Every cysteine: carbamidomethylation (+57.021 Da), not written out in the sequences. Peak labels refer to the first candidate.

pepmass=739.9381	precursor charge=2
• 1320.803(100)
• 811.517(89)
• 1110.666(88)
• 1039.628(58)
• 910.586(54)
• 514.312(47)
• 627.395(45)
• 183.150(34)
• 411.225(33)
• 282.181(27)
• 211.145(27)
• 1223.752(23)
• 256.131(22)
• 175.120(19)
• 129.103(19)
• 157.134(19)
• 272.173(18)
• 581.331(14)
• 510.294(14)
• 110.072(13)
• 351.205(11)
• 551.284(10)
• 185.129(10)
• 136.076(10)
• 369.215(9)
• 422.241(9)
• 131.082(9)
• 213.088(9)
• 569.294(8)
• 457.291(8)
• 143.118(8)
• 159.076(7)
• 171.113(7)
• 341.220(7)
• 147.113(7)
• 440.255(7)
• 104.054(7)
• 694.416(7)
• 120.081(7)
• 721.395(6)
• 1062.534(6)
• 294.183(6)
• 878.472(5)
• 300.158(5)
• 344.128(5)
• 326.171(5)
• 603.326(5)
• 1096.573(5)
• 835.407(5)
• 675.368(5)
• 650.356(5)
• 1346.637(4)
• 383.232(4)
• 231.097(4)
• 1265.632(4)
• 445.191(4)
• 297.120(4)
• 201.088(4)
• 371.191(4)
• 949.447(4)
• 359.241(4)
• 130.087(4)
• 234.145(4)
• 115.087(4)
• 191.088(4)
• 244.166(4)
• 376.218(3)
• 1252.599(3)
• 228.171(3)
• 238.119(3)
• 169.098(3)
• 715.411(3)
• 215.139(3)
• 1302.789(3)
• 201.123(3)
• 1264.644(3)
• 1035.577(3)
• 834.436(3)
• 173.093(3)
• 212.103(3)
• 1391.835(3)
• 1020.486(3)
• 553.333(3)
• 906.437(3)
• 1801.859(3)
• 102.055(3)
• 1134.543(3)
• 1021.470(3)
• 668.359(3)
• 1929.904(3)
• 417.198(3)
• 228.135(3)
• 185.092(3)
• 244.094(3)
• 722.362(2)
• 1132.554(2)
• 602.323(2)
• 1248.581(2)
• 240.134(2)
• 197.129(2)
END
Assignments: 175.120 (y1), 272.173 (y2), 457.291 (y4), 514.312 (y5), 627.395 (y6), 811.517 (y8), 910.586 (y9), 1039.628 (y10), 1110.666 (y11), 1223.752 (y12), 1320.803 (y13), 1391.835 (y14), 159.076 (b2), 256.131 (b3), 369.215 (b4), 440.255 (b5), 569.294 (b6), 668.359 (b7), 1302.789 (y13-H2O), 238.119 (b3-H2O), 351.205 (b4-H2O), 422.241 (b5-H2O), 551.284 (b6-H2O), 650.356 (b7-H2O), 721.395 (b8-H2O), 131.082 (a2), 228.135 (a3), 341.220 (a4), 143.118 (internal-VA-CO), 157.134 (internal-LA-CO), 169.098 (internal-AP), 171.113 (internal-VA), 173.093 (internal-AE-CO), 183.150 (internal-PL-CO), 185.129 (internal-LA), 201.088 (internal-AE), 211.145 (internal-PL), 282.181 (internal-APL), 300.158 (internal-AEV), 371.191 (internal-AEVA), 411.225 (internal-PLAE), 510.294 (internal-PLAEV), 581.331 (internal-PLAEVA), 102.055 (immonium E)
What it could be:
#1 SAPLAEVAILGGKPR | 99%
Modified residues: none | Elemental formula: C66H115N19O19 | Monoisotopic mass: 1477.8617 Da | Error: -0.0 ppm | Share of listed intensity explained: 78% | Protein's organism: Streptomyces rimosus | Precursor neutral mass: 1477.862 Da | Residues whose order the peaks leave open: A8-I9, G12-K13

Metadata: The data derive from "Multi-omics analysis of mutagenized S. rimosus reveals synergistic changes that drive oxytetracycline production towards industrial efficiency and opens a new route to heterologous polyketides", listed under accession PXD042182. This one is from Streptomyces rimosus subsp. rimosus. Sample conditions: material: cells. The protease here was trypsin. Data were collected on Q Exactive HF. Fragment peaks have been charge-reduced to 1+ wherever their charge could be determined.